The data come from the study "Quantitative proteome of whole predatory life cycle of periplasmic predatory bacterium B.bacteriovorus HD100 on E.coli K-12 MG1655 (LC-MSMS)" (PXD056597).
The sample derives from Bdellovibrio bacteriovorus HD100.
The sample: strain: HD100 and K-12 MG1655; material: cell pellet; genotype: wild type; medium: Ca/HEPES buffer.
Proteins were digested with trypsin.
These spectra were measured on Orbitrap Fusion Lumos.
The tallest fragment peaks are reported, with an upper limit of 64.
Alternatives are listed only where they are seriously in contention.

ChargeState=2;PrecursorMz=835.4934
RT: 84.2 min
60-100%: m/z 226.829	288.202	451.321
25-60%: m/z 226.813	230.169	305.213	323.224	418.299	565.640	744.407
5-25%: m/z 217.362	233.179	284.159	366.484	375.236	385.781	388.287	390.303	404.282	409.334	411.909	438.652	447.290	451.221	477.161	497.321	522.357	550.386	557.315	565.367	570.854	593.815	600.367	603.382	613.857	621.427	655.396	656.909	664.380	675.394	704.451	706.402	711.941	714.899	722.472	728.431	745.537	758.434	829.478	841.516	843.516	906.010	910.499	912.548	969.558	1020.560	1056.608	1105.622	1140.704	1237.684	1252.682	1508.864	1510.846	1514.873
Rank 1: (tmtpro)-IFYLAGSYK(tmtpro), uncertain; alternatively (tmtpro)-LFYLAGSYK(tmtpro), uncertain
Neutral mass: 1668.972 Da
Matched peaks for the first candidate:
451.32,y1
758.43,y4
829.48,y5
1105.62,y7
1252.68,y8
418.30,b1
565.37,b2
728.43,b3
841.52,b4
912.55,b5
1056.61,b7
390.30,a1
305.21,intact tag